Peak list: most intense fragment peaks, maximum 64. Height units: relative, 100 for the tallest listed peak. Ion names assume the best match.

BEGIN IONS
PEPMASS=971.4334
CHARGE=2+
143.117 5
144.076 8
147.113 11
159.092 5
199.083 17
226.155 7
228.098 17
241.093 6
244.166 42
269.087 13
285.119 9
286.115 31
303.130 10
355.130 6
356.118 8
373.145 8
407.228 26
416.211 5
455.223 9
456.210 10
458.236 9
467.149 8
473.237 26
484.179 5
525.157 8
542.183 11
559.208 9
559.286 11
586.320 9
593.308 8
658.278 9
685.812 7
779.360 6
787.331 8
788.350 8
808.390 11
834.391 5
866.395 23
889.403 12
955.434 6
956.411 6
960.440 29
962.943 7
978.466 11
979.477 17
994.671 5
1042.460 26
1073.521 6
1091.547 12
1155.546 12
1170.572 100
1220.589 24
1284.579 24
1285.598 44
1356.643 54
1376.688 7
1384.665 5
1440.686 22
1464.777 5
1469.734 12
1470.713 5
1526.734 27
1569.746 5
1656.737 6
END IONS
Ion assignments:
y2+ 244.166
b2+ 286.115
y3+ 407.228
y8+ 1042.460
y10+ 1284.579
y10-CH4SO+ 1220.589
y12+ 1440.686
b2-NH3+ 269.087
y9-CH4SO+ 1091.547
y9+ 1155.546
y6+ 808.390
b5-NH3+ 542.183
y8-CH4SO+ 978.466
y1+ 147.113
b5+ 559.208
b6+ 658.278
b3+ 373.145
b3-NH3+ 356.118
y4+ 593.308
b7+ 787.331
a1+ 144.076
y2-H2O+ 226.155
y12-CH4SO+ 1376.688
y14+ 1656.737
b3-H2O+ 355.130
y7+ 955.434
W immonium 159.092
b4-H2O+ 484.179
Potential peptides:
  [Carbamidomethyl]-NNSEGVELSM[Oxidation]SQWYPK (prob. 0.60)
  something else (prob. 0.40)
Measured neutral mass: 1940.852 Da

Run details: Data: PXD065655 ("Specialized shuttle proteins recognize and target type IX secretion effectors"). The sample was obtained from Flavobacterium johnsoniae. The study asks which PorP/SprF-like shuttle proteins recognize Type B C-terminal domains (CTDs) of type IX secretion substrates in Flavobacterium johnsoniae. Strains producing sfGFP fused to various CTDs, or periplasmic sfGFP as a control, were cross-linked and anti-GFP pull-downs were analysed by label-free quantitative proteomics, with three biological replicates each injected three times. Recorded for this sample: strain: CJ1827 (streptomycin-resistant derivative of ATCC 17061); material: cell lysate; medium: Casitone Yeast Extract (CYE); extract: anti-GFP co-immunoprecipitation after DSSO cross-linking. Proteins were subjected to digestion with trypsin. The peptides were measured on Q Exactive Plus. Charge deconvolution was applied to those fragments whose charge was readable.